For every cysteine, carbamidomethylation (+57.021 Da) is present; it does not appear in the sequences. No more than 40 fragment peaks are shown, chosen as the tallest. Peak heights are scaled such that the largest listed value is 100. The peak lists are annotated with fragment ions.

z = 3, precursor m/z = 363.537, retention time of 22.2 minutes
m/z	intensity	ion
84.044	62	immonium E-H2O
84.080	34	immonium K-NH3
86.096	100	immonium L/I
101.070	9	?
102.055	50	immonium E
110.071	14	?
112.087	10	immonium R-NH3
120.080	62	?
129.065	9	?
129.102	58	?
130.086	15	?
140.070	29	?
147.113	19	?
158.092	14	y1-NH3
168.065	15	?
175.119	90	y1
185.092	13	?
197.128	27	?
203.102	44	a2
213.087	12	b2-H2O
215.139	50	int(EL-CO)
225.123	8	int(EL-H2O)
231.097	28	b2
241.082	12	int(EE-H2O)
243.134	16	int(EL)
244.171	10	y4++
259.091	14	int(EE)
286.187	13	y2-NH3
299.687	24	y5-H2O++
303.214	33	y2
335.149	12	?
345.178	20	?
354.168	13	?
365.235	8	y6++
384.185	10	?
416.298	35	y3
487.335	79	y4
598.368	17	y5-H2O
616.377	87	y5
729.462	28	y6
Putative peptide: TEELEALKR 0.99
Modifications: none
Chemical formula: C46H81N13O17
Calculated monoisotopic mass: 1087.5873 Da
Matched intensity: 73%
Cleavages seen: 7 of 8
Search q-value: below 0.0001
Species: Toxoplasma gondii
Neutral mass: 1087.589 Da
Stretches of unproven order: T1-E2

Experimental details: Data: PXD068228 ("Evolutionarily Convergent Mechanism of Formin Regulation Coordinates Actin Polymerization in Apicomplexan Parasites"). The sample comes from Toxoplasma gondii ME49. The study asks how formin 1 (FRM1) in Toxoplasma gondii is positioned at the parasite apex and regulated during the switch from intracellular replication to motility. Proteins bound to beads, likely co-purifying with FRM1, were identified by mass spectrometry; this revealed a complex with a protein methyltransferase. Experimental condition: strain: ME49; extract: in-gel tryptic digest. Proteins were proteolysed with trypsin. The experiment used Orbitrap Eclipse as its mass spectrometer.